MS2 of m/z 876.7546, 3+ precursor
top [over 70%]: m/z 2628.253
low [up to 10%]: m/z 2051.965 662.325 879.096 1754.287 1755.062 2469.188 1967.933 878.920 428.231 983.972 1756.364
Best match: GTFASLSELHC(cam)DK(prop)LHVDPENFR - 30%
Measured neutral mass: 2627.242 Da
Fragment assignments: 662.33 -> y5, 983.97 -> b17 2+, 2051.97 -> y16, 2628.25 -> precursor

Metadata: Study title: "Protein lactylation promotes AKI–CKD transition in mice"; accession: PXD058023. Biological source: Mus musculus. Conditions of this sample: material: kidney. The proteins were cleaved with trypsin. Analysis was carried out on timsTOF Pro. The peak lists were processed by MaxQuant, which moves fragments of known charge to their 1+ m/z.